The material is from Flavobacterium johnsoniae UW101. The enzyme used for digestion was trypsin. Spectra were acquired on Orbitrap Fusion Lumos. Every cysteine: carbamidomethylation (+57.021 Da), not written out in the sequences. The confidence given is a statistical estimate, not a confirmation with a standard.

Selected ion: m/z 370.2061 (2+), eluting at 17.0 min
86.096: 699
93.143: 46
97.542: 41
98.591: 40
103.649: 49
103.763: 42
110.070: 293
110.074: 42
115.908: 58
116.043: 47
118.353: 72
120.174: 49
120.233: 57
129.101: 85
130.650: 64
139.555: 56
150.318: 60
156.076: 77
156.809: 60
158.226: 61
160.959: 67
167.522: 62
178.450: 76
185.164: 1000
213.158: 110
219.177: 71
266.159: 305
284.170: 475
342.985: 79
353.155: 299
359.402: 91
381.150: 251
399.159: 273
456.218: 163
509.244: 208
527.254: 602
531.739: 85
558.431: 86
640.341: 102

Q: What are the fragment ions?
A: 284.170 (y2 +HK), 456.218 (y4 +GD), 527.254 (y5 +A), 640.341 (y6 +I), 213.158 (b2 +VI), 129.101 (y1-H2O), 266.159 (y2-H2O), 509.244 (y5-H2O), 185.164 (a2), 381.150 (internal-AGDH), 86.096 (imm L/I), 110.070 (imm H)

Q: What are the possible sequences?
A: VIAGDHK [fairly high]

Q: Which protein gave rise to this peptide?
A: Large ribosomal subunit protein uL24 (rplX, A5FMY9), residues 14 to 20.

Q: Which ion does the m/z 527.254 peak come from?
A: m/z 527.254 represents y5, namely the last 5 residues (AGDHK), charge 1+.

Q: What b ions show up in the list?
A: b2.

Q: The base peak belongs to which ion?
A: The ion a2 accounts for m/z 185.164: the first 2 residues (VI), charge 1+, minus CO.